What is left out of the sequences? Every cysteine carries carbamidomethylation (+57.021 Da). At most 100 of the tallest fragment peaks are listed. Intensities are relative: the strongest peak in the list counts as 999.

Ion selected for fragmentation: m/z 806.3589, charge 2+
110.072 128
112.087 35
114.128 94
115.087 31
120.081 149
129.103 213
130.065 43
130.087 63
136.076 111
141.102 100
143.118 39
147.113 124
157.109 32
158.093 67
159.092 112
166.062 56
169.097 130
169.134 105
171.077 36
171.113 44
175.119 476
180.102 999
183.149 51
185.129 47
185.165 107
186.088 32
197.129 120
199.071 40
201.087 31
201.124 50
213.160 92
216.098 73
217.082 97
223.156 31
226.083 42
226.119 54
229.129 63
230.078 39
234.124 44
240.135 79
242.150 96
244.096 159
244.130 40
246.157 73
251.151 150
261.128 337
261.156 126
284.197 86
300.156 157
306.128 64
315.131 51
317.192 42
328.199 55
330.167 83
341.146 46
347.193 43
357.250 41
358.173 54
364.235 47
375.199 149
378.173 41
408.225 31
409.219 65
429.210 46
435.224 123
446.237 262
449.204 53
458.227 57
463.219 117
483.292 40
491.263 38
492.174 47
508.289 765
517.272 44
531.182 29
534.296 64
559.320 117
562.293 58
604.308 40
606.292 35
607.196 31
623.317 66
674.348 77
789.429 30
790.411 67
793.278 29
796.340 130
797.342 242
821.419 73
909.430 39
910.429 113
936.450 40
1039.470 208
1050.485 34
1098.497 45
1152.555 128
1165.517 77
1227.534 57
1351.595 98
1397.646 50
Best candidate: IM(ox)WDNDFDIANNK
Estimated confidence: 99%
Also possible: none close
PTMs: oxidation on M2 | Bonds covered: 11 of 12 | Measured neutral mass: 1610.703 Da
Assigned peaks:
* 120.081 = immonium F
* 129.103 = y1-H2O+
* 130.087 = y1-NH3+
* 147.113 = y1+
* 159.092 = immonium W
* 197.129 = b2-CH4SO+
* 244.130 = y2-NH3+
* 261.128 = b2+
* 261.156 = y2+
* 300.156 = internal-DIA
* 358.173 = y3-NH3+
* 375.199 = y3+
* 429.210 = y4-NH3+
* 446.237 = y4+
* 492.174 = internal-DNDF
* 531.182 = internal-WDND
* 559.320 = y5+
* 674.348 = y6+
* 821.419 = y7+
* 936.450 = y8+
* 1050.485 = y9+
* 1165.517 = y10+
* 1351.595 = y11+

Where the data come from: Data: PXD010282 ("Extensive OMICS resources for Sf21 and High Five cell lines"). The study's record names Spodoptera frugiperda and Trichoplusia ni. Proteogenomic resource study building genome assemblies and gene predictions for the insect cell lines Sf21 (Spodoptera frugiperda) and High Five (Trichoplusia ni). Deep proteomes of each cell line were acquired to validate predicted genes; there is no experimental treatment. The sample: strain: Sf21; material: cells; extract: tryptic peptides, high pH reversed-phase prefractionated; method: MaxQuant Andromeda peak list, HCD FTMS. The peptides come from proteins digested with trypsin. These are deconvoluted peaks, so an ion of higher charge, the precursor included, can appear at its 1+ m/z.